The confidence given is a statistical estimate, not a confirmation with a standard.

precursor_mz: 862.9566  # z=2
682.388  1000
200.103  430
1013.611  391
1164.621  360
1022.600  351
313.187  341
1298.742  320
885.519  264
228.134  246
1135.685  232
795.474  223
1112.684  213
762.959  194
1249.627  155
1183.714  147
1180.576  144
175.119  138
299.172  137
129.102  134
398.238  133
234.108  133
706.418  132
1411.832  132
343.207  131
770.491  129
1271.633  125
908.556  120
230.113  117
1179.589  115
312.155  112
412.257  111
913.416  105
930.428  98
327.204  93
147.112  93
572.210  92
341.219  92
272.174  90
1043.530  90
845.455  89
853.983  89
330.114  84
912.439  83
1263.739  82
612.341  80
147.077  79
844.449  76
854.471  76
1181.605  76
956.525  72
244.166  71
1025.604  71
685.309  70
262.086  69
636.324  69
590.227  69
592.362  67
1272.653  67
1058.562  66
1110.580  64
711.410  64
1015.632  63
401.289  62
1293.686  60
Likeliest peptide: EAM(ox)NQLNLIPEIAPR [high, 99%]
Precursor mass error: +3.4 ppm
Explained intensity: 35%
Bond coverage: 9 of 14
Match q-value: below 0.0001
Order taken from the database: E1-N4, P10-I12
Labelled peaks:
mz,ion
175.119,y(1)
272.174,y(2)
330.114,b(3)-H2O
341.219,LNL internal
343.207,y(3)
398.238,y(7)^2
572.210,b(5)-H2O
590.227,b(5)
682.388,y(6)
685.309,b(6)-H2O
795.474,y(7)
908.556,y(8)
912.439,b(8)-H2O
913.416,b(8)-NH3
930.428,b(8)
1022.600,y(9)
1043.530,b(9)
1135.685,y(10)
1263.739,y(11)
Likely interfering peptide: AQLLDAVKDANAIIIR [z=2] - b(2) 200.103, b(3) 313.187, y(3) 401.289, y(7) 770.491, y(8) 885.519, y(9) 1013.611, y(10) 1112.684, y(11) 1183.714, y(12) 1298.742, y(13) 1411.832

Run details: The digestion used trypsin. The instrument in this experiment was Orbitrap Exploris 480; ions were fragmented by HCD.